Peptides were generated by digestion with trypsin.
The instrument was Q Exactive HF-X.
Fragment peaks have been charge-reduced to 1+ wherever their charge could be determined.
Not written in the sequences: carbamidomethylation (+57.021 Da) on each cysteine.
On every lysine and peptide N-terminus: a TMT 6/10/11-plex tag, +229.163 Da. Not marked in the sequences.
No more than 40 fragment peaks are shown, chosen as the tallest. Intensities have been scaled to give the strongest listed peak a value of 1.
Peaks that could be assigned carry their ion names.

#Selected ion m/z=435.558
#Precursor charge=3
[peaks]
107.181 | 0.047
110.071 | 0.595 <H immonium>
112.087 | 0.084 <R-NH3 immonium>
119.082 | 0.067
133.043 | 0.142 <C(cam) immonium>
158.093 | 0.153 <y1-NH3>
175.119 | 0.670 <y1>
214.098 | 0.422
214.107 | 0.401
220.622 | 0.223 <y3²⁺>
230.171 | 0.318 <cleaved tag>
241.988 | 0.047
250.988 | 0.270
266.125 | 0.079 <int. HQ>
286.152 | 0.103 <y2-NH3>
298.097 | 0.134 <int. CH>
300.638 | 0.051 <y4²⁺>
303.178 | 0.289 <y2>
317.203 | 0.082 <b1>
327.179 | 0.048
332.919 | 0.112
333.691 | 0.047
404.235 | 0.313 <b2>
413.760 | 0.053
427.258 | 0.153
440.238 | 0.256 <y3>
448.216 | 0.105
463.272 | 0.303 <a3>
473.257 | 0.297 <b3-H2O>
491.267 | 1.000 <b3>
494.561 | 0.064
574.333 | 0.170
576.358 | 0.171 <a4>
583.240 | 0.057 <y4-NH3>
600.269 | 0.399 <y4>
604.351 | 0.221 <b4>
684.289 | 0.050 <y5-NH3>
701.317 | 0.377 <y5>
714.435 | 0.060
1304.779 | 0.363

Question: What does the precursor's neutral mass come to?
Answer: Evaluating 3 × (m/z − 1.00728) gives 1303.652 Da.

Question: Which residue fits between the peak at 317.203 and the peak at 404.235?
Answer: Observed difference: 87.032. Matching residue: serine (S). Residue mass: 87.032.

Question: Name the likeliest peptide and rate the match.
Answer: SSSLTCHQR
Posterior probability: 0.99

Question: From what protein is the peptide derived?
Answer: Zinc finger protein 668 (ZNF668, Q96K58), residues 236 to 244.

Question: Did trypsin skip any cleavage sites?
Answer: No site was missed.

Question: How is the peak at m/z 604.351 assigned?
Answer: The ion at m/z 604.351 is b4, corresponding to the first 4 residues (SSSL), charge 1+.

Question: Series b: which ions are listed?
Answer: b1, b2, b3 and b4.